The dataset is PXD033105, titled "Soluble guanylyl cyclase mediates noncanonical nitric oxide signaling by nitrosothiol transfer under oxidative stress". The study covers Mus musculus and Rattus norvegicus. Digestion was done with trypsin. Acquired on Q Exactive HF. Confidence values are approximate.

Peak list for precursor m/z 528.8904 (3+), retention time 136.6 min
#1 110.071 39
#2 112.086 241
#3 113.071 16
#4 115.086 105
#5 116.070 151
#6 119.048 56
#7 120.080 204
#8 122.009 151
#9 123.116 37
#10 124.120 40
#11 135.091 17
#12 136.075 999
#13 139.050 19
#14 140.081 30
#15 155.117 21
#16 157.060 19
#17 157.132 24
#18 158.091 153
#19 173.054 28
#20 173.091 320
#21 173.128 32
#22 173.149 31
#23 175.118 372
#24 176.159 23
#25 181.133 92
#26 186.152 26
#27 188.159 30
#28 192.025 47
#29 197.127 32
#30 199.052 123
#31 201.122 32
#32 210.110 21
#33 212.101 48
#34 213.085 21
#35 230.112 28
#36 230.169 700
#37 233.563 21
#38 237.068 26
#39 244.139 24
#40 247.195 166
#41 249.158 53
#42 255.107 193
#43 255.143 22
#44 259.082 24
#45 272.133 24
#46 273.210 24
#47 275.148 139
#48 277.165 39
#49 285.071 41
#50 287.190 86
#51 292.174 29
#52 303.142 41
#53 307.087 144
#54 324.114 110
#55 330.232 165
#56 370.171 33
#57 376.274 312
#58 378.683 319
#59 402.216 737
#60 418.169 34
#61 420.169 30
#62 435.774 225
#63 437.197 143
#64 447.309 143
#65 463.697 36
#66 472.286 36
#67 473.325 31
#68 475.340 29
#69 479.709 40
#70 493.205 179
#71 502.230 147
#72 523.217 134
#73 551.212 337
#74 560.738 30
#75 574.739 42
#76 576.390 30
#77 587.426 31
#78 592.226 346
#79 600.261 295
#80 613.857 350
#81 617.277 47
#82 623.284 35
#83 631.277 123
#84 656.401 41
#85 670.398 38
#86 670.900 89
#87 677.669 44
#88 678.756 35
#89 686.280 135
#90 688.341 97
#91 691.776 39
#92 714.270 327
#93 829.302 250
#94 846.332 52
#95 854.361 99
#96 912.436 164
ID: [TMT6plex]-GDC[Methylthio]YDRYLC[Methylthio]R [confident, 99%]
Mods: a TMT 6/10/11-plex tag on the N-terminus, methylthio (MMTS) blocking on C3 and methylthio (MMTS) blocking on C9
Formula: C62[13C]4H102N17[15N]O19S4
Calculated mass: 1583.6556 Da
Explained intensity: 56%
Cleavages seen: 9 of 9
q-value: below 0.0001
Observed mass: 1583.649 Da
Peak annotations: 175.118 y1 | 324.114 y2 | 437.197 y3 | 600.261 y4 | 378.683 y5^2 | 592.226 y8^2 | 287.190 b1 | 402.216 b2 | 551.212 b3 | 714.270 b4 | 829.302 b5 | 493.205 b6^2 | 574.739 b7^2 | 631.277 b8^2 | 158.091 y1-17 | 307.087 y2-17 | 420.169 y3-17 | 370.171 y5-17^2 | 854.361 y6-17 | 686.280 a4 | 523.217 p-17^3 | 244.139 internal DR-28 | 272.133 internal DR | 112.086 imm. R-17 | 136.075 imm. Y | 230.169 tag ion